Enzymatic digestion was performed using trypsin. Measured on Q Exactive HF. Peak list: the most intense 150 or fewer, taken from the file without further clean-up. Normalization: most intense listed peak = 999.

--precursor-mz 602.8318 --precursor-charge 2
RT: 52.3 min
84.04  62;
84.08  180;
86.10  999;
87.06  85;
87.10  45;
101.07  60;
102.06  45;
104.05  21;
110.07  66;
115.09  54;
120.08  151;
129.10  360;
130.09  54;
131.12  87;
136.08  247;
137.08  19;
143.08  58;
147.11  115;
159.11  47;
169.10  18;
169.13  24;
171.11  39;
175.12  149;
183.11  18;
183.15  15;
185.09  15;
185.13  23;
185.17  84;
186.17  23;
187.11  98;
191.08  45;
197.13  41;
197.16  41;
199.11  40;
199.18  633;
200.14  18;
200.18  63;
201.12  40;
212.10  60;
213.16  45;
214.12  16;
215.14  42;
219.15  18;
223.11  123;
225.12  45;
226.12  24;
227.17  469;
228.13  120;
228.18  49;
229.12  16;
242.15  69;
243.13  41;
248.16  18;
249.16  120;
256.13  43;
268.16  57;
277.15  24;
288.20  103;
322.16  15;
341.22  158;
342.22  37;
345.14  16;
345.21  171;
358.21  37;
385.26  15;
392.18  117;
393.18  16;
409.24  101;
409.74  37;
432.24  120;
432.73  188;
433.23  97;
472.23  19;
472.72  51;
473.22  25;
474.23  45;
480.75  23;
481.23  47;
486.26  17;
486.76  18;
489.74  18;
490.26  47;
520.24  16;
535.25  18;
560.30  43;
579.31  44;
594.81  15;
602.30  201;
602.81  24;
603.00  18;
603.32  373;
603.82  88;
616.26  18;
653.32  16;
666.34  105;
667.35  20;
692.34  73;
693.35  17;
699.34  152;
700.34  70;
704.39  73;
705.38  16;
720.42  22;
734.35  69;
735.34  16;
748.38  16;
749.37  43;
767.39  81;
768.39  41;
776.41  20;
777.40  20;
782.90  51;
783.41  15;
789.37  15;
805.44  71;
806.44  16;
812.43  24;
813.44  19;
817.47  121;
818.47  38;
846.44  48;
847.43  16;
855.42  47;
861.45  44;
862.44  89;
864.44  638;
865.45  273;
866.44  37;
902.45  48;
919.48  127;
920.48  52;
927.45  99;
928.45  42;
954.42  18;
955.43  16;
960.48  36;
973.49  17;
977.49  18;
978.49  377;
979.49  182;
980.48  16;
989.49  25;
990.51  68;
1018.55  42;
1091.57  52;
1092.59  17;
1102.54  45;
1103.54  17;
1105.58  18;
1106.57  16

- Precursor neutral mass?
  1203.649 Da, found by subtracting 1.00728 from the m/z and multiplying the difference by 2.

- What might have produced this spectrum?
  {"ILNPTSFSPTK": 0.99}

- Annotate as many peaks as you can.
  86.10 imm. L/I | 864.44 y8+ | 199.18 a2+ | 227.17 b2+ | 978.49 y9+ | 129.10 y1-H2O+ | 865.45 y8+ isotope | 432.73 y8++ | 979.49 y9+ isotope | 84.08 imm. K-NH3 | 345.21 y3+ | 341.22 b3+ | 120.08 imm. F | 432.24 y4+ | 228.13 internal LN | 147.11 y1+ | 666.34 y6+ | 433.23 y8++ isotope | 87.06 imm. N | 767.39 y7+ | 200.18 a2+ isotope | 212.10 internal NP | 130.09 y1-NH3+ | 1091.57 y10+ | 228.18 b2+ isotope | 846.44 y8-H2O+ | 481.23 y9-NH3++ | 87.10 imm. L/I isotope | 579.31 y5+ | 768.39 y7+ isotope | 199.11 internal PT | 171.11 internal PT-CO | 342.22 b3+ isotope | 960.48 y9-H2O+ | 480.75 y9-H2O++ | 667.35 y6+ isotope | 248.16 y2+ | 200.14 internal LN-CO | 1092.59 y10+ isotope | 520.24 internal PTSFS | 185.09 internal SP
Probably co-isolated: YLDLPQPSDR (2+, m/z 602.30): 175.12 y1+ | 277.15 b2+ | 392.18 b3+ | 474.23 y4+ | 699.34 y6+ | 812.43 y7+ | 927.45 y8+